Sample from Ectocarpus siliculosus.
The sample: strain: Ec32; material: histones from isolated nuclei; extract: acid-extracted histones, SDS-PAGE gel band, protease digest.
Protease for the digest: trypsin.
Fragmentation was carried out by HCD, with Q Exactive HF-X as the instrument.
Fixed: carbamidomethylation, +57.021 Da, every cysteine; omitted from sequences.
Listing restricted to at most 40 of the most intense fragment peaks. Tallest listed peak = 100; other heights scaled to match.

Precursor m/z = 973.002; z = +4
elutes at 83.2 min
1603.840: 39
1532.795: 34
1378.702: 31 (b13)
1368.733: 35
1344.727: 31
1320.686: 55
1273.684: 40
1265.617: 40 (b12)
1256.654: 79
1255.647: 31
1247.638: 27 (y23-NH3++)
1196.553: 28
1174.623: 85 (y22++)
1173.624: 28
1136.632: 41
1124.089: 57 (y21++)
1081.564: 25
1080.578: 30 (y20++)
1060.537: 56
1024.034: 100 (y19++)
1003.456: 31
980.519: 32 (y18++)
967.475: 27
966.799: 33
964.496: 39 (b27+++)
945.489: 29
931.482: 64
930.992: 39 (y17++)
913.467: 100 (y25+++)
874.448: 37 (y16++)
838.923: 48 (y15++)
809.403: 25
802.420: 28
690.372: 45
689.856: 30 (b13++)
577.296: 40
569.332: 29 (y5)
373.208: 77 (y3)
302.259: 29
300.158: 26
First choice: SSNINGKLSYSNLYTSISVLAGHYASYGPKFPVPEK
Confidence: 90%
Molecular formula: C178H270N44O54
Monoisotopic mass: 3887.9734 Da
Share of listed intensity explained: 47%
Bond coverage: 14 of 35
Precursor neutral mass: 3887.979 Da
Residues the ladder does not order: S1-S11, G22-Y27, G28-F31, P32-V33, P34-K36